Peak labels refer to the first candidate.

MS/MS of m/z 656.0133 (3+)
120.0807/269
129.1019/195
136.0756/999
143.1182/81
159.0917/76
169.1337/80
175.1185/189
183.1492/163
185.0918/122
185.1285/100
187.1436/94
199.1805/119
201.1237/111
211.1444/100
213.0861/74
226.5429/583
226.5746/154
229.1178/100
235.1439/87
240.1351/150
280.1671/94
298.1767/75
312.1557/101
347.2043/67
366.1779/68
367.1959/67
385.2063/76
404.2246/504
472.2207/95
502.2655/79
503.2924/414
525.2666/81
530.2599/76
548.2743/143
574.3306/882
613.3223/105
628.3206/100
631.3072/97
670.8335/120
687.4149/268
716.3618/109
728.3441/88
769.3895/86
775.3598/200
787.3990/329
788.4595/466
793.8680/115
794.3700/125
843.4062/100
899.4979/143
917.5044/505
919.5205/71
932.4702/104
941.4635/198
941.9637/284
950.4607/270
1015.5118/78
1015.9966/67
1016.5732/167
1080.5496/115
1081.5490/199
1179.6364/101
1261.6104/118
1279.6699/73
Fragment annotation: 175.1185: y1, 347.2043: y3, 404.2246: y4, 503.2924: y5, 574.3306: y6, 687.4149: y7, 788.4595: y8, 917.5044: y9, 1016.5732: y10, 1179.6364: y11, 185.0918: b2, 298.1767: b3, 385.2063: b4, 548.2743: b5, 716.3618: b7, 787.3990: b8, 950.4607: b9, 899.4979: y9-H2O, 280.1671: b3-H2O, 367.1959: b4-H2O, 530.2599: b5-H2O, 769.3895: b8-H2O, 1261.6104: b12-H2O, 185.1285: internal-IA, 201.1237: internal-SL, 229.1178: internal-VE, 240.1351: internal-PAA, 502.2655: internal-PAAYV, 631.3072: internal-PAAYVE, 136.0756: Imm-Y
ID: PSLSYPAAYVETIAVGATR
Estimated probability: 99%
Next best: none
PTMs: none
Theoretical neutral mass: 1965.0207 Da
Precursor mass error: -1.4 ppm
Residues the ladder does not order: P1-S2, P6-A7, A17-T18

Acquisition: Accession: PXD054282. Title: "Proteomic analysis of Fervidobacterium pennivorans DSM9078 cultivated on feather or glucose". Sample origin: Fervidobacterium pennivorans DSM 9078. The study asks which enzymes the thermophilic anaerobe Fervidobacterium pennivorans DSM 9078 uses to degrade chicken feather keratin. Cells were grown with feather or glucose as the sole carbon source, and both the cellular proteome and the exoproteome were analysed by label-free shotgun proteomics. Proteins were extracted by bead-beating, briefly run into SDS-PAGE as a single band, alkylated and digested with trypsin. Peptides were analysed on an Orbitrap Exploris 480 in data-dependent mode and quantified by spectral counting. Recorded for this sample: strain: DSM 9078; genome: CP003260. The enzyme used for digestion was trypsin. Acquisition instrument: Orbitrap Exploris 480.